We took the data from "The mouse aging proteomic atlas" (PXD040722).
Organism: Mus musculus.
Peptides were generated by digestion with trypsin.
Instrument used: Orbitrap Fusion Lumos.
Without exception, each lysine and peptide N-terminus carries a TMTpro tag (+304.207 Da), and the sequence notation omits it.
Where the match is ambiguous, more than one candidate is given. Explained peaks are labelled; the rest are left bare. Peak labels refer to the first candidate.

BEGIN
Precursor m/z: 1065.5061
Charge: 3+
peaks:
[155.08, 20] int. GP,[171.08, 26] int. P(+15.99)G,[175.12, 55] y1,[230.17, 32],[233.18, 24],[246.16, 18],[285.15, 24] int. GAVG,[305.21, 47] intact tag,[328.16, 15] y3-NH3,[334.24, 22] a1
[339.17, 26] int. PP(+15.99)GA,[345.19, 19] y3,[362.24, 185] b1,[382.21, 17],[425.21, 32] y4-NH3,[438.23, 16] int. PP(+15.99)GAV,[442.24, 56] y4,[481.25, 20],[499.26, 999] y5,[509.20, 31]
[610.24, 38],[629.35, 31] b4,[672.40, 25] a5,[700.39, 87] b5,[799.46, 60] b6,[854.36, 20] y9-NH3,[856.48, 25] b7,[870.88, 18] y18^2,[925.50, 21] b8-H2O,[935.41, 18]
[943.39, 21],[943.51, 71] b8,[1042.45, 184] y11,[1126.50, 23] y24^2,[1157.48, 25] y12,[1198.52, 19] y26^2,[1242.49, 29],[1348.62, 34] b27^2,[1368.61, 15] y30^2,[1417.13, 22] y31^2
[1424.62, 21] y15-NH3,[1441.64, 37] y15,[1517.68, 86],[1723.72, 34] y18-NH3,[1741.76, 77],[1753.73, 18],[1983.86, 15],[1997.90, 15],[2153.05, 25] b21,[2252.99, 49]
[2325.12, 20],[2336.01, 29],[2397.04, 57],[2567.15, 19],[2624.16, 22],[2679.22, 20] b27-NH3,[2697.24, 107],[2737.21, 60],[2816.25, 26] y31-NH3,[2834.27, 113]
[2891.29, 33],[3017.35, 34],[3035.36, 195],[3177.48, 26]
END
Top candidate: GPP(+15.99)GAVGSP(+15.99)GVNGAP(+15.99)GEAGRDGNP(+15.99)GSDGPP(+15.99)GR [toss-up, 40%]
Measured neutral mass: 3193.496 Da